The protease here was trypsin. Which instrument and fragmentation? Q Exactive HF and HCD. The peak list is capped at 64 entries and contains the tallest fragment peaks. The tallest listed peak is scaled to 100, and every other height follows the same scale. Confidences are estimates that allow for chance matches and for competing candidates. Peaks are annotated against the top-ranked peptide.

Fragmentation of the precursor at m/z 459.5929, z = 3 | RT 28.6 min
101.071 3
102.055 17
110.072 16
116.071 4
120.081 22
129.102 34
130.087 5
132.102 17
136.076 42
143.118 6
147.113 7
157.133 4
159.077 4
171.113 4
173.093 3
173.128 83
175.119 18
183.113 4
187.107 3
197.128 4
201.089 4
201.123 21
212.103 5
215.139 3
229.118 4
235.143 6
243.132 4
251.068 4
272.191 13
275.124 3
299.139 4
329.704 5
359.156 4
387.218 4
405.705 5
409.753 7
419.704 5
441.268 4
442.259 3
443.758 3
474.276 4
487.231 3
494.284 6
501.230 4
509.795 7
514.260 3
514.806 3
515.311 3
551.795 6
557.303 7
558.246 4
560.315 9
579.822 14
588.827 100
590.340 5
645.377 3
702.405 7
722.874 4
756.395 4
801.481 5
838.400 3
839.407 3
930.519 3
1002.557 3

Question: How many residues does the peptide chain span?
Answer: Number of residues: 12.

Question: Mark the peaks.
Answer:
175.12,y1 +R
409.75,y6++
474.28,y7++ +E
509.80,y8++ +A
560.32,y9++ +T
588.83,y10++ +G
645.38,y11++ +L
201.12,b2 +SL
441.27,y3-H2O
702.41,y5-NH3
801.48,y6-NH3
930.52,y7-NH3
579.82,y10-H2O++
183.11,b2-H2O
173.13,a2
143.12,int LG-CO
159.08,int GT
171.11,int LG
173.09,int TA
201.09,int AE
229.12,int EV
359.16,int GTAE
101.07,Imm-Q
102.06,Imm-E
120.08,Imm-F

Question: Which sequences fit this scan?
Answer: SLGTAEVIFQRR
Estimated confidence: very high
Alternatives: none in contention

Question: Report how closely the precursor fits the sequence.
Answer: Taking 459.5930 as the calculated m/z, the error equals -0.2 ppm.

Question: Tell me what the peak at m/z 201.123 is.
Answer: The ion observed at m/z 201.123 is b2. It represents the first 2 residues (SL), charge 1+.

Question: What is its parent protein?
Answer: RRM domain-containing protein (pdam_00000523, A0A3M6TYI0, Pocillopora damicornis), residues 131 to 142; the same sequence is also encoded elsewhere (other genes: 1).